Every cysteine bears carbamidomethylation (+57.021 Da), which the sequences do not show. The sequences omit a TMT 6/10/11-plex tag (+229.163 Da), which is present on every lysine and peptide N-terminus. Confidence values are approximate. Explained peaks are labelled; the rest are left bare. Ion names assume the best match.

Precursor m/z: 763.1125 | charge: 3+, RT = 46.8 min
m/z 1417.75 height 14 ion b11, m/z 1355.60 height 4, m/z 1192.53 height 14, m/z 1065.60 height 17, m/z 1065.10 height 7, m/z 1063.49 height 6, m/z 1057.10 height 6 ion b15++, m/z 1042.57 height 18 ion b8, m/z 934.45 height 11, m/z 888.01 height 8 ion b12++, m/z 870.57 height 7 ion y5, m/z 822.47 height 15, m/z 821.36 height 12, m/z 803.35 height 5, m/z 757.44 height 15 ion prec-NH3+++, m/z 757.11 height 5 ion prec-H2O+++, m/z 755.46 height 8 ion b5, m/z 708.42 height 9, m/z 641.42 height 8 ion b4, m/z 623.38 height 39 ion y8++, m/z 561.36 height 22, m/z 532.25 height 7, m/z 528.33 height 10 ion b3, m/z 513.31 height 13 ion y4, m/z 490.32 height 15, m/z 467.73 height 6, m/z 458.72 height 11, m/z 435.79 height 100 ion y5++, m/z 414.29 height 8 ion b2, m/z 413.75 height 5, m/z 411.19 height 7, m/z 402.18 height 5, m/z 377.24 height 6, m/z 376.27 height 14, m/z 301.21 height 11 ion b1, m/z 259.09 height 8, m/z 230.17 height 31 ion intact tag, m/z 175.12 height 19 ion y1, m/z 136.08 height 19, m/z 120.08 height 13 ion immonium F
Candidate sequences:
* ALNLNATDFIDKPLQR: 0.99
Mods: only the fixed ones
Molecular formula: C97[13C]8H173N25[15N]2O29
Theoretical neutral mass: 2286.3102 Da
Species: Oceanidesulfovibrio marinus

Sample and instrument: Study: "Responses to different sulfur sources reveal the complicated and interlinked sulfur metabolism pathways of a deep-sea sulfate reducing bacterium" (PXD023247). The sample was prepared from Oceanidesulfovibrio marinus. Protein digestion was performed with trypsin. Setup: Q Exactive Plus, HCD.